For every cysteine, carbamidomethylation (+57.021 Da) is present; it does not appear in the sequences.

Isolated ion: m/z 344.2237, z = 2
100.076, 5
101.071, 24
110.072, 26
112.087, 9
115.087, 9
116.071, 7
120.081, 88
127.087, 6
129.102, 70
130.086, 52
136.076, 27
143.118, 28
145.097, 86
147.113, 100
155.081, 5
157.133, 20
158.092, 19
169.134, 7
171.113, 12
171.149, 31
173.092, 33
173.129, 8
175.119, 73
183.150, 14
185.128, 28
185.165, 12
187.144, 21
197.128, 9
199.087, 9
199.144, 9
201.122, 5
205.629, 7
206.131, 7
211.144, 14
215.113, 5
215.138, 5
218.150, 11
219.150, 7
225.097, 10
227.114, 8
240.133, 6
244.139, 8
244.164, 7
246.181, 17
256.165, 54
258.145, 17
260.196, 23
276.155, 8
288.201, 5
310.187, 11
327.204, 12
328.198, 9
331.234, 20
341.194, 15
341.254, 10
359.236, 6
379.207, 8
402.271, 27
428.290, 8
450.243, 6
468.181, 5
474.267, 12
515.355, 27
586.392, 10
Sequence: TALAAIK (near certain)
Elemental formula: C31H58N8O9
Precursor mass error: +0.2 ppm
Explained intensity: 41%
Bonds covered: 6 of 6
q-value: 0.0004
Organism: Neurospora crassa
Neutral mass: 686.433 Da
Fragment assignments:
100.076, 5 [unassigned]
101.071, 24 [unassigned]
110.072, 26 [unassigned]
112.087, 9 [unassigned]
115.087, 9 [unassigned]
116.071, 7 [unassigned]
120.081, 88 [unassigned]
127.087, 6 [unassigned]
129.102, 70 [y1-H2O]
130.086, 52 [y1-NH3]
136.076, 27 [unassigned]
143.118, 28 [unassigned]
145.097, 86 [a2]
147.113, 100 [y1]
155.081, 5 [b2-H2O]
157.133, 20 [unassigned]
158.092, 19 [unassigned]
169.134, 7 [unassigned]
171.113, 12 [unassigned]
171.149, 31 [unassigned]
173.092, 33 [b2]
173.129, 8 [unassigned]
175.119, 73 [unassigned]
183.150, 14 [unassigned]
185.128, 28 [unassigned]
185.165, 12 [unassigned]
187.144, 21 [unassigned]
197.128, 9 [unassigned]
199.087, 9 [unassigned]
199.144, 9 [unassigned]
201.122, 5 [unassigned]
205.629, 7 [unassigned]
206.131, 7 [unassigned]
211.144, 14 [unassigned]
215.113, 5 [unassigned]
215.138, 5 [unassigned]
218.150, 11 [unassigned]
219.150, 7 [unassigned]
225.097, 10 [unassigned]
227.114, 8 [unassigned]
240.133, 6 [unassigned]
244.139, 8 [unassigned]
244.164, 7 [unassigned]
246.181, 17 [unassigned]
256.165, 54 [int(ALA)]
258.145, 17 [unassigned]
260.196, 23 [y2]
276.155, 8 [unassigned]
288.201, 5 [unassigned]
310.187, 11 [unassigned]
327.204, 12 [int(ALAA)]
328.198, 9 [unassigned]
331.234, 20 [y3]
341.194, 15 [unassigned]
341.254, 10 [unassigned]
359.236, 6 [unassigned]
379.207, 8 [unassigned]
402.271, 27 [y4]
428.290, 8 [unassigned]
450.243, 6 [unassigned]
468.181, 5 [unassigned]
474.267, 12 [unassigned]
515.355, 27 [y5]
586.392, 10 [y6]

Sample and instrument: The biological material was derived from Neurospora crassa. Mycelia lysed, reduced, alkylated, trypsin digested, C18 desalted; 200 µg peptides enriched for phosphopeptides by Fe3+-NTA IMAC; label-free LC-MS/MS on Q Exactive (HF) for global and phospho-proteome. Proteolysis: trypsin.